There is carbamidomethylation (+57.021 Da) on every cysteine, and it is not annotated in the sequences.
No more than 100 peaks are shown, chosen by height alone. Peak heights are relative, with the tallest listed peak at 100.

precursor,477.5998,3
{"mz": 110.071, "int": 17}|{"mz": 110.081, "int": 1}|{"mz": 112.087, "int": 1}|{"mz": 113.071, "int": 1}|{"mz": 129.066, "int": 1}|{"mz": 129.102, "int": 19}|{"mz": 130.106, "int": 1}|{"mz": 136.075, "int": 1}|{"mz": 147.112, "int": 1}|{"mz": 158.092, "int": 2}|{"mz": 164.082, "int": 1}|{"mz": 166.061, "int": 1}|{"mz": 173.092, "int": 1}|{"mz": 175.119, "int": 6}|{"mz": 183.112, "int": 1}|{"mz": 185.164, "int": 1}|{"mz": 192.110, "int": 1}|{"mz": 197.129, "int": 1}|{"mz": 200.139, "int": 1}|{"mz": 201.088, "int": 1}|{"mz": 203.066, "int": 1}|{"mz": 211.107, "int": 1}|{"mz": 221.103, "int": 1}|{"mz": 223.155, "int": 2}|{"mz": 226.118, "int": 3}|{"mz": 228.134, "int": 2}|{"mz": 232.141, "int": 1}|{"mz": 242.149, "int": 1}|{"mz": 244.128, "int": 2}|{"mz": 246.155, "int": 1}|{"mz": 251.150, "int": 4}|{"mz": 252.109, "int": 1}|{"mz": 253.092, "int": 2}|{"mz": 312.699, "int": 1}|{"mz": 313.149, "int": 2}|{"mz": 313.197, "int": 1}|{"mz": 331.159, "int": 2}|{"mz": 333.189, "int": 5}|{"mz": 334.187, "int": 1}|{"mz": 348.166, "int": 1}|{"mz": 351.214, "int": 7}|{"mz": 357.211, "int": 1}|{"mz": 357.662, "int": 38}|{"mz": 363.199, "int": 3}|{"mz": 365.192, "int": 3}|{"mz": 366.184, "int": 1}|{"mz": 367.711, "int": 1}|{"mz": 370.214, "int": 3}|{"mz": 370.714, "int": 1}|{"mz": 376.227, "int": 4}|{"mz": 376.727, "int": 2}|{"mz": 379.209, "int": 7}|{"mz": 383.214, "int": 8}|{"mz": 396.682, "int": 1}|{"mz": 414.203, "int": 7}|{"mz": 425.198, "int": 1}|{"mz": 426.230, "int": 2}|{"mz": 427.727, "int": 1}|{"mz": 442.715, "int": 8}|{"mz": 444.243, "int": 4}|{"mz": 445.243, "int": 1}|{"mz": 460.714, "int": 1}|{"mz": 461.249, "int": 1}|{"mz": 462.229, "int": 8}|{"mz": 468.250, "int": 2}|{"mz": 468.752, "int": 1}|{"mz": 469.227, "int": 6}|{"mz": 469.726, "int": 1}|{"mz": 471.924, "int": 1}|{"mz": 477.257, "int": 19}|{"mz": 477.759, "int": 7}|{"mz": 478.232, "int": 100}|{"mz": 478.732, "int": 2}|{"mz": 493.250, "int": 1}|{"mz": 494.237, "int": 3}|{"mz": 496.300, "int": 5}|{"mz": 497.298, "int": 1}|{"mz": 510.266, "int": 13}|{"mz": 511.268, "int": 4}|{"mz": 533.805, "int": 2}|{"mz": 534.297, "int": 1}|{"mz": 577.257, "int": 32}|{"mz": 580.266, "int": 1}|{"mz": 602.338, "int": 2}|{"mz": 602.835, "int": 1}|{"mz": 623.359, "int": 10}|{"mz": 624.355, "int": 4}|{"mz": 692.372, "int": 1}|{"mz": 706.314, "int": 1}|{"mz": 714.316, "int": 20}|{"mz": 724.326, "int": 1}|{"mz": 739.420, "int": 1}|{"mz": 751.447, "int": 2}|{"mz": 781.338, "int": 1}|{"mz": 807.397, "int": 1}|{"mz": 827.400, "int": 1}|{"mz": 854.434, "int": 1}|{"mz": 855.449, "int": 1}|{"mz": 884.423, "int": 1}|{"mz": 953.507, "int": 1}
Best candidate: LNHLVDDKIHAR (firm)
Formula: C62H103N21O18
Calculated mass: 1429.7790 Da
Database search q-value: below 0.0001
Precursor neutral mass: 1429.778 Da
Ion assignments:
ion	m/z
immonium H	110.071
immonium R-NH3	112.087
y1-NH3	158.092
y1	175.119
y3(2+)	192.110
a2	200.139
b2-NH3	211.107
b2	228.134
y2	246.155
y5(2+)	312.699
b3-NH3	348.166
int. DKI	357.211
b3	365.192
y3-NH3	366.184
y6(2+)	370.214
y6(2+)+i	370.714
y3	383.214
y7(2+)	427.727
b4-NH3	461.249
b8(2+)	468.250
b8(2+)+i	468.752
p-NH3(3+)	471.924
y4	496.300
y9(2+)	533.805
y10(2+)	602.338
y10(2+)+i	602.835
b6	692.372
y6	739.420
b7	807.397
y8	953.507
Probably mixed in: SDKLFSTR, 2+, precursor 477.26. Ions: b2 203.066, b3 331.159, y3 363.199, b4 444.243, y4 510.266, y6 751.447

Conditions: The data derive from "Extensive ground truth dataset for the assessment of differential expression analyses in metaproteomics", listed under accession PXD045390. The peptides come from proteins digested with trypsin. Acquisition: HCD on Orbitrap Exploris 480.